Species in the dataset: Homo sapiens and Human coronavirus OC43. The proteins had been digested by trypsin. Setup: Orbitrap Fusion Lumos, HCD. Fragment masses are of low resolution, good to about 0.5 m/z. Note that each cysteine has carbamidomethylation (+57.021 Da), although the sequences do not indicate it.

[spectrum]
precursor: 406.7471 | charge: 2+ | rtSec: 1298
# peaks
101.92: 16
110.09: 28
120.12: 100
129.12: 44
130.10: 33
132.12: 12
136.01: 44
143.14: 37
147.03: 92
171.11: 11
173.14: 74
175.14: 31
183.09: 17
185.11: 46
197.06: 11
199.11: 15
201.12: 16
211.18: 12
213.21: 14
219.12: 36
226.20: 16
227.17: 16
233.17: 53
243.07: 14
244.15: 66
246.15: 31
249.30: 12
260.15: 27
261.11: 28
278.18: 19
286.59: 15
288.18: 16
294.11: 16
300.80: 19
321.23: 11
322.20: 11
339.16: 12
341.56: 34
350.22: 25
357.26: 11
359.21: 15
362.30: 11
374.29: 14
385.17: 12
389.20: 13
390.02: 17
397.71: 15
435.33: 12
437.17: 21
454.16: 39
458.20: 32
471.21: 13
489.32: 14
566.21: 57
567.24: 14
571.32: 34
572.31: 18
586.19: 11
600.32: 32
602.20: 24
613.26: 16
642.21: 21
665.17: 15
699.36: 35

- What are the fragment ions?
  129.12 y1-H2O, 147.03 y1, 173.14 a2, 183.09 b2-H2O, 201.12 b2, 243.07 y2-NH3, 260.15 y2, 278.18 y5^2+, 339.16 y3-H2O, 357.26 y3, 359.21 b4, 397.71 parent-H2O^2+, 454.16 y4

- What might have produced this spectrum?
  VTGTPPIK (very likely); else ENPLLVK (long shot)

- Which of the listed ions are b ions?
  b2 and b4.

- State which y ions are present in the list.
  y1, y2, y3, y4 and y5.